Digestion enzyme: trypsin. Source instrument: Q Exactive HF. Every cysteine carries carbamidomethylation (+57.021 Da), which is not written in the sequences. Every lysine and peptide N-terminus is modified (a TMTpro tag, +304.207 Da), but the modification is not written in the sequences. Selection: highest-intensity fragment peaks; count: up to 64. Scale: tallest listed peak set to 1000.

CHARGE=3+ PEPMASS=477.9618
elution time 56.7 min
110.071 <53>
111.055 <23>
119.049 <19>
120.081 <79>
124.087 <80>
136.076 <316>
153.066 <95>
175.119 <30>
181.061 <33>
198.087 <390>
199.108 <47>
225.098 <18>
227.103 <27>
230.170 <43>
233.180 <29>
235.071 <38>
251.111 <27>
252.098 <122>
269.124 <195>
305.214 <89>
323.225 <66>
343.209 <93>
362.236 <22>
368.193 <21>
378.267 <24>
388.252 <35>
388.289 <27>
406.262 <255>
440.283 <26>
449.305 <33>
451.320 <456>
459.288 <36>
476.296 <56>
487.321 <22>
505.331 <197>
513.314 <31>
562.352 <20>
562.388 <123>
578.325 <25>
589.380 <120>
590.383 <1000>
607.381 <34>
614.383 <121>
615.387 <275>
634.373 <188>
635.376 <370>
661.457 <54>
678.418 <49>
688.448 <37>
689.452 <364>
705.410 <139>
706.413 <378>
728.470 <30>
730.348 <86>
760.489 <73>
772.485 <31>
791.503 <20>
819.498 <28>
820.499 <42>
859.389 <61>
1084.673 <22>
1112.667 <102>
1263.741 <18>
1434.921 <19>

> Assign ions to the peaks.
ion	m/z
y1	451.320
y2	614.383
b1	406.262
b2	505.331
b3	634.373
b4	705.410
b2-H2O	487.321
a1	378.267
immonium Y	136.076
cleaved tag	305.214

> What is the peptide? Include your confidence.
TVEALYK (99%)

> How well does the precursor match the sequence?
The deviation from the calculated m/z of 477.9616 is +0.4 ppm.

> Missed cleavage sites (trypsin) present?
No, none.